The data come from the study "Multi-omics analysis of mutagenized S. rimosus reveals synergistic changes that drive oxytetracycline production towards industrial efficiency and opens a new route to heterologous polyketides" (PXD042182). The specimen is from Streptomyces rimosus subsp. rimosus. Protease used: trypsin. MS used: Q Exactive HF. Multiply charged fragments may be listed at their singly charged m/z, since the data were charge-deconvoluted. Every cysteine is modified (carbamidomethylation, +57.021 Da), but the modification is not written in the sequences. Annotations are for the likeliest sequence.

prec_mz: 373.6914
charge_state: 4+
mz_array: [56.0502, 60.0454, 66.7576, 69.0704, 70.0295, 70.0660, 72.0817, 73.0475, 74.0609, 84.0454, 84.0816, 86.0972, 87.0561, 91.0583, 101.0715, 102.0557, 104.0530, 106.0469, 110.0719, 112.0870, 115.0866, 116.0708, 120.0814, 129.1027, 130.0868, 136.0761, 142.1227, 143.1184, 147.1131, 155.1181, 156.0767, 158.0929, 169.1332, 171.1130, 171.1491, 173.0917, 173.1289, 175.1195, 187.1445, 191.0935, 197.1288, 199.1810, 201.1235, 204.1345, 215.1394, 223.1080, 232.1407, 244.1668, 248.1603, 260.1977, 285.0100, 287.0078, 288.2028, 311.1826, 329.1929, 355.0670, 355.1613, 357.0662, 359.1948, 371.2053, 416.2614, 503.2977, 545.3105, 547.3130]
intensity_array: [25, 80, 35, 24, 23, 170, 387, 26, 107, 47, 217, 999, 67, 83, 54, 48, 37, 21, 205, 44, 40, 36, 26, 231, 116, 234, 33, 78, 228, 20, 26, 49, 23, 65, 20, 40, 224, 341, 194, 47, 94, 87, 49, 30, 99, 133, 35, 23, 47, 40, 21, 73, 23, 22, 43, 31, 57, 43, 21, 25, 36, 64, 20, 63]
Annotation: y1 147.11; y1^2 74.06; y3 371.21; b2 215.14; y1-18 129.10; y1-17 130.09; b2-18 197.13; a2 187.14; immonium S 60.05; immonium K-17 84.08; immonium L/I 86.10; immonium N 87.06; immonium H 110.07; immonium Y 136.08
Call: LTISYNADKDSHK
Probability correct: 0.85
Next best: other (0.15)
Theoretical neutral mass: 1490.7365 Da | Error: -0.0 ppm | Share of listed intensity explained: 49% | Bond coverage: 3 of 12 | Protein match: Oligopeptide-binding protein OppA (oppA2, A0ABY3YZP0) | Protein positions: 382-394 | Organism: Streptomyces rimosus | Measured neutral mass: 1490.736 Da